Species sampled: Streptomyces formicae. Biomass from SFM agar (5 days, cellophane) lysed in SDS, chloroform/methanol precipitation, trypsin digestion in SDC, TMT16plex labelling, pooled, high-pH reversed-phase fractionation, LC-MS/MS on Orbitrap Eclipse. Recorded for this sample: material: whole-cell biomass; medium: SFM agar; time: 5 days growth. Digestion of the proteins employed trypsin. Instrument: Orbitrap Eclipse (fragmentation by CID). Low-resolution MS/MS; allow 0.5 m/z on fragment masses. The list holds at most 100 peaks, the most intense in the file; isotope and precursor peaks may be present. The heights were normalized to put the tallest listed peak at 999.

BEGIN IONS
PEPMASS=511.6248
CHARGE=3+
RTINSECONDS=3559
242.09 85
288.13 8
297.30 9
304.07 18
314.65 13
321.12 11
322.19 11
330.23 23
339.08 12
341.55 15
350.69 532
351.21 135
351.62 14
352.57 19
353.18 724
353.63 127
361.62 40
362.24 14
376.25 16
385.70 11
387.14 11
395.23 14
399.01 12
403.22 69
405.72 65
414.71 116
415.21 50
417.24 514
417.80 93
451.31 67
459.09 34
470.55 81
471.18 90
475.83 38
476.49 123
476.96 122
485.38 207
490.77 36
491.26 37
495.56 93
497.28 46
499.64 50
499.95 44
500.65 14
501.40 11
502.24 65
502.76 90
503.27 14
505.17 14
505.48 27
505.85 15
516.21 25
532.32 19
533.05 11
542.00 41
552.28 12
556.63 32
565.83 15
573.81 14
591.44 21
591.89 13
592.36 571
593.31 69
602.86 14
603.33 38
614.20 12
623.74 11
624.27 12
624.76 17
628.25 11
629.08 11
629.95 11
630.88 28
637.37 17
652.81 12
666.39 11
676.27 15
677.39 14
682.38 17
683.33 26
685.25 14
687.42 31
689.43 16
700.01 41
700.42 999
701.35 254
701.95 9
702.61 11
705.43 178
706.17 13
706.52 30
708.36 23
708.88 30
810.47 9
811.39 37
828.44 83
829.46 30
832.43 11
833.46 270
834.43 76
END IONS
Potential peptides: {"[TMTpro]-ASEIQPSLVER": 0.99}
Molecular formula: C60[13C]7H114N16[15N]2O22
Explained intensity: 63%
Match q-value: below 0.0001
Observed mass: 1531.853 Da
Order not shown by the fragments: A1-E3, S7-L8, V9-R11
Peak annotations: 350.69 is y6++, 353.18 is b4++, 403.22 is y3, 414.71 is y7++, 417.24 is b5++, 471.18 is y8++, 592.36 is b3, 593.31 is b3 iso1, 603.33 is y5, 687.42 is b4-H2O, 700.42 is y6, 701.35 is y6 iso1, 705.43 is b4, 828.44 is y7, 829.46 is y7 iso1, 833.46 is b5, 834.43 is b5 iso1